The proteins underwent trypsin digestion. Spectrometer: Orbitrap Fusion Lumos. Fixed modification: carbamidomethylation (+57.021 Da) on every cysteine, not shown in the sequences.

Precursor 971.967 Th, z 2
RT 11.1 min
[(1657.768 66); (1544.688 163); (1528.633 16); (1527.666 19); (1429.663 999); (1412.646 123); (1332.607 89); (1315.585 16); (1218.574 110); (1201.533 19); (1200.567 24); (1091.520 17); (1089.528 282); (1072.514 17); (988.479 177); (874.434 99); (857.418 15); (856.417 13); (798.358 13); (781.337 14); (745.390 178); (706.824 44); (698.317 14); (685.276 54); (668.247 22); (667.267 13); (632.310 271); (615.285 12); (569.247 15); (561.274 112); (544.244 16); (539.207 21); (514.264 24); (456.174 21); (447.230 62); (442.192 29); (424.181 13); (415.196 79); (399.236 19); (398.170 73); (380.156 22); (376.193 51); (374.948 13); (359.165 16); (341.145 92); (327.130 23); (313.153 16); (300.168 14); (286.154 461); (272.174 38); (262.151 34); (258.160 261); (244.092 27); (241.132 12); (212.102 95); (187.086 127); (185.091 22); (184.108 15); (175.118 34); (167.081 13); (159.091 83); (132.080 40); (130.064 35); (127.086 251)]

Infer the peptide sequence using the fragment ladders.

From precursor m/z 971.967 and charge 2+, the neutral mass comes to 1941.919 Da.

From the C-terminus, the y series, with water plus one proton (19.018) as its origin:
y1 175.118: +156.100 = R
y2 262.151: +87.033 = S
y3 376.193: +114.042 = N
y4 447.230: +71.037 = A
y5 561.274: +114.044 = N
y6 632.310: +71.036 = A
y7 745.390: +113.080 = L/I
y8 874.434: +129.044 = E
y9 988.479: +114.045 = N
y10 1089.528: +101.049 = T
y11 1218.574: +129.046 = E
y12 1332.607: +114.033 = N
y13 1429.663: +97.056 = P
y14 1544.688: +115.025 = D
y15 1657.768: +113.080 = L/I
Gap between the last y ion and the whole peptide (MH+): 285.16 = possibly E + R, or V + W

From a start of one proton (1.007), the b ions read from the N-terminal end:
b2 286.154: +285.147 = possibly E + R, or V + W
b3 399.236: +113.082 = L/I
b4 514.264: +115.028 = D

These steps get as far as [gap 285.147]LDPNETNELANANSR, leaving the gaps open. Leu and Ile weigh the same, so both are written L.

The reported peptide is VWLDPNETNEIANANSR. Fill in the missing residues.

Gap 285.147 -> VW (285.148)
Its calculated mass is 1941.918 Da, and the precursor gives 1941.919.

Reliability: 0.99
What each peak is: 159.091 imm. W, 175.118 y1, 184.108 int(PN-CO), 212.102 int(PN), 244.092 int(NE), 258.160 a2, 262.151 y2, 272.174 int(WL-CO), 286.154 b2, 300.168 int(WL), 327.130 int(DPN), 341.145 int(PNE), 359.165 y3-NH3, 376.193 y3, 399.236 b3, 415.196 int(WLD), 442.192 int(PNET), 447.230 y4, 456.174 int(DPNE), 514.264 b4, 544.244 y5-NH3, 561.274 y5, 615.285 y6-NH3, 632.310 y6, 685.276 int(PNETNE), 706.824 y13-NH3++, 745.390 y7, 856.417 y8-H2O, 874.434 y8, 988.479 y9, 1089.528 y10, 1200.567 y11-H2O, 1201.533 y11-NH3, 1218.574 y11, 1315.585 y12-NH3, 1332.607 y12, 1412.646 y13-NH3, 1429.663 y13, 1527.666 y14-NH3, 1544.688 y14, 1657.768 y15